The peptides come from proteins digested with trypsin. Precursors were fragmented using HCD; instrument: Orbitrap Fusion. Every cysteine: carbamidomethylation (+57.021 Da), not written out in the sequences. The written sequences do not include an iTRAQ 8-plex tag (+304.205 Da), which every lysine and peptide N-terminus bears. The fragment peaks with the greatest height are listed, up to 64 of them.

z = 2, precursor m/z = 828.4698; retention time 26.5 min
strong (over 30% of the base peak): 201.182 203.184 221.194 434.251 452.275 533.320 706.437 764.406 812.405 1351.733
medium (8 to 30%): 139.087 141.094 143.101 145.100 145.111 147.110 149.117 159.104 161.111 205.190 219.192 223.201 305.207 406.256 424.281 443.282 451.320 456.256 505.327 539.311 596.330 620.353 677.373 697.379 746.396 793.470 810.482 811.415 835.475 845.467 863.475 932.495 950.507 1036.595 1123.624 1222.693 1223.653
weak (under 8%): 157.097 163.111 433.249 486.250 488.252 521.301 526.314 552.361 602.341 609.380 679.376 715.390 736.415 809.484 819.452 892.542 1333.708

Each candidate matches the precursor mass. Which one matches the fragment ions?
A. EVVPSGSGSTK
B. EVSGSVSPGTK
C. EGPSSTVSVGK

The answer is B, EVSGSVSPGTK.

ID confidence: secure, 99%
Assignments:
- 406.256: a(1)
- 434.251: b(1)
- 451.320: y(1)
- 505.327: a(2)
- 533.320: b(2)
- 552.361: y(2)
- 602.341: b(3)-18
- 609.380: y(3)
- 620.353: b(3)
- 677.373: b(4)
- 706.437: y(4)
- 736.415: a(5)
- 746.396: b(5)-18
- 764.406: b(5)
- 793.470: y(5)
- 835.475: a(6)
- 845.467: b(6)-18
- 863.475: b(6)
- 892.542: y(6)
- 932.495: b(7)-18
- 950.507: b(7)
- 1036.595: y(8)
- 1123.624: y(9)
- 1222.693: y(10)